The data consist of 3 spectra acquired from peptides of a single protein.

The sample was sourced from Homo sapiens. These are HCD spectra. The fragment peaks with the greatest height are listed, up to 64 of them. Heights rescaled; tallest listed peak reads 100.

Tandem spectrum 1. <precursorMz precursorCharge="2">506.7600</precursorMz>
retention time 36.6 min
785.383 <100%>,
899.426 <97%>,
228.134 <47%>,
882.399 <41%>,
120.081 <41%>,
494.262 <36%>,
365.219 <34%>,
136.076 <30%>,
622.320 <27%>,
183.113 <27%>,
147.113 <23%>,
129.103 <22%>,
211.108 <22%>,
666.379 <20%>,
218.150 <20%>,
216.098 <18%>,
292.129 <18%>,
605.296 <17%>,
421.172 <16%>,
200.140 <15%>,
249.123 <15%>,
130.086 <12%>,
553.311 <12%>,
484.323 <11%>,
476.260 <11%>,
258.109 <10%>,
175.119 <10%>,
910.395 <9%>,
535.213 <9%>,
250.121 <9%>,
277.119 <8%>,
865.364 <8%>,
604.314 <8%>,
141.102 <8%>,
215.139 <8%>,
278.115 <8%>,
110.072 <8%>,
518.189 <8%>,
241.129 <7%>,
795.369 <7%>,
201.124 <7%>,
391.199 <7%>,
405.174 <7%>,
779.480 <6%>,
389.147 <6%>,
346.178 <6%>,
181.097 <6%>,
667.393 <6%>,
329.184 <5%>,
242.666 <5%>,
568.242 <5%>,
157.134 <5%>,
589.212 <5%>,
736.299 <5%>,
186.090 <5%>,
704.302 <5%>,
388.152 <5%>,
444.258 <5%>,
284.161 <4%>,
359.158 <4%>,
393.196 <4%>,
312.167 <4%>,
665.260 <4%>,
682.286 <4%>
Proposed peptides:
  INYQEFAK (99%)
Interpreted peaks: 147.113 y1, 218.150 y2, 365.219 y3, 494.262 y4, 622.320 y5, 785.383 y6, 393.196 y6^2, 899.426 y7, 228.134 b2, 391.199 b3, 795.369 b6, 129.103 y1-18, 130.086 y1-17, 201.124 y2-17, 604.314 y5-18, 605.296 y5-17, 882.399 y7-17, 211.108 b2-17, 200.140 a2, 249.123 int. EF-28, 250.121 int. NY-28, 258.109 int. QE, 277.119 int. EF, 278.115 int. NY, 292.129 int. YQ, 405.174 int. QEF, 421.172 int. YQE, 535.213 int. NYQE, 568.242 int. YQEF, 120.081 immonium F, 136.076 immonium Y

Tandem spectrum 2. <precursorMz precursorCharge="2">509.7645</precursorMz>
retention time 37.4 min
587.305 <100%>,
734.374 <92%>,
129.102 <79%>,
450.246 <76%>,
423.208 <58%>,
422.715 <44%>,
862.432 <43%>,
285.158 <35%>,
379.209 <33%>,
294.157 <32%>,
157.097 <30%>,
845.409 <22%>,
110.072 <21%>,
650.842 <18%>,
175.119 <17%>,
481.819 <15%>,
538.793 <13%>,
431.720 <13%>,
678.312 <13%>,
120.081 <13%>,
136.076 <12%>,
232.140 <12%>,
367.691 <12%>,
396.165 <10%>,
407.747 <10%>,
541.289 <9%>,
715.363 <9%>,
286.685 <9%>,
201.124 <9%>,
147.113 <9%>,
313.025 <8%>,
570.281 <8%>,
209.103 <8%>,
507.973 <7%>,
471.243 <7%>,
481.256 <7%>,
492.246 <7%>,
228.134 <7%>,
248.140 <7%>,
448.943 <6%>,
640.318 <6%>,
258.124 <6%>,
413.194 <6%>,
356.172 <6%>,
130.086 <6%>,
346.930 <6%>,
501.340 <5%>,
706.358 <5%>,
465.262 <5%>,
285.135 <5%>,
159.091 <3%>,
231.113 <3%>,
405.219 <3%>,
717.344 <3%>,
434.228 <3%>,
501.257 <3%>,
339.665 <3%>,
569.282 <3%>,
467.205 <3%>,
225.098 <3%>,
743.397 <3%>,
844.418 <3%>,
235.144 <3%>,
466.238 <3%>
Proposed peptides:
  GVQFHAFGR (99%)
Interpreted peaks: 175.119 y1, 232.140 y2, 379.209 y3, 450.246 y4, 587.305 y5, 294.157 y5^2, 734.374 y6, 367.691 y6^2, 862.432 y7, 431.720 y7^2, 481.256 y8^2, 157.097 b2, 285.158 b3, 569.282 b5, 640.318 b6, 844.418 b8, 570.281 y5-17, 717.344 y6-17, 845.409 y7-17, 423.208 y7-17^2, 129.102 a2, 541.289 a5, 209.103 int. HA, 228.134 int. VQ, 285.135 int. FH, 356.172 int. FHA, 413.194 int. QFH, 110.072 immonium H, 120.081 immonium F

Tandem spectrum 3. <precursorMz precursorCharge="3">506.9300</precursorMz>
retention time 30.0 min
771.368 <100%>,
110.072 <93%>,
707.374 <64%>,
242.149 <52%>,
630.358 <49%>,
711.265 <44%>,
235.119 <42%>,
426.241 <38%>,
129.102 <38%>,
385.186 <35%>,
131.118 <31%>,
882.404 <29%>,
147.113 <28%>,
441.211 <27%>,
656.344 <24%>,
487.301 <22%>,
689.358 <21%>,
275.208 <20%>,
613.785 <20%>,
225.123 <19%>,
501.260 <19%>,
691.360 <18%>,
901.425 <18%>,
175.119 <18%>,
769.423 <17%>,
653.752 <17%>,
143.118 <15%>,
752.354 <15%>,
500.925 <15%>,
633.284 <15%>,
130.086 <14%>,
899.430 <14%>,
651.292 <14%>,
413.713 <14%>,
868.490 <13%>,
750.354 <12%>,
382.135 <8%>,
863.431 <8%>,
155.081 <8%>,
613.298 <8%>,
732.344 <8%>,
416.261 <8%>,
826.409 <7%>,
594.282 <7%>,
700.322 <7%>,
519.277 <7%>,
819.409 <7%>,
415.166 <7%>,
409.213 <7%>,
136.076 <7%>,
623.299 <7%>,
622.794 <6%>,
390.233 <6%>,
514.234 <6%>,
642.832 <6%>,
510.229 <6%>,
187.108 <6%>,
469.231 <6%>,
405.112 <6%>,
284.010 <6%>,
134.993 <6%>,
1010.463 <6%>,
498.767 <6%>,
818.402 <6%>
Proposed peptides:
  HPGMEVVLHEDKK (99%)
Interpreted peaks: 147.113 y1, 275.208 y2, 390.233 y3, 519.277 y4, 656.344 y5, 769.423 y6, 868.490 y7, 642.832 y11^2, 691.360 y12^2, 235.119 b2, 651.292 b6, 750.354 b7, 863.431 b8, 622.794 b11^2, 129.102 y1-18, 130.086 y1-17, 187.108 y3-17^2, 426.241 y7-17^2, 633.284 b6-18, 732.344 b7-18, 613.785 b11-18^2, 623.299 a6, 500.925 parent-18^3, 501.260 parent-17^3, 382.135 int. HED, 415.166 int. PGME, 510.229 int. HEDK, 514.234 int. PGMEV, 613.298 int. PGMEVV, 110.072 immonium H

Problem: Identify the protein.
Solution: 116 kDa U5 small nuclear ribonucleoprotein component (EFTUD2, Q15029).

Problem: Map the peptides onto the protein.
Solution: HPGMEVVLHEDKK (52-64), INYQEFAK (334-341), GVQFHAFGR (487-495).

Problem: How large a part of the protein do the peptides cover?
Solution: Coverage by residue: 30 of 972 (3%).